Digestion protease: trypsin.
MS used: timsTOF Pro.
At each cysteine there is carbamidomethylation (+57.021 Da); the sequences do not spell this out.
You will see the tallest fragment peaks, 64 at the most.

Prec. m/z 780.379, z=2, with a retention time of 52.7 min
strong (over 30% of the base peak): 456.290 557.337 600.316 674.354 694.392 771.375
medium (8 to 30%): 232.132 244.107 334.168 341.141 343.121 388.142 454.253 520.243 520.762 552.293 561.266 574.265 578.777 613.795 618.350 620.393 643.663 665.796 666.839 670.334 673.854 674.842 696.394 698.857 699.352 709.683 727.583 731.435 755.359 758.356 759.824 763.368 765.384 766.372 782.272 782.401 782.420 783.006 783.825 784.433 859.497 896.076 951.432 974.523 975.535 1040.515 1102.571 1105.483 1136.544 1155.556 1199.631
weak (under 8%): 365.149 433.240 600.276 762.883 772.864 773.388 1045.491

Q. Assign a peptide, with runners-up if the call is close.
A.
  YGIADCVSHTPALR [0.99]

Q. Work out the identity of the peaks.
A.
m/z 456.290: y4
m/z 557.337: y5
m/z 694.392: y6
m/z 1040.515: y9
m/z 520.762: y9^2+
m/z 1155.556: y10
m/z 613.795: y11^2+
m/z 670.334: y12^2+
m/z 698.857: y13^2+
m/z 334.168: b3
m/z 520.243: b5
m/z 771.375: prec-18^2+
m/z 699.352: y13^2+ isotope

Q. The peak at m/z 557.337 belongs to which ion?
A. The peak at m/z 557.337 comes from y5, that is, the last 5 residues (TPALR), charge 1+.

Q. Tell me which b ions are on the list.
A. b3 and b5.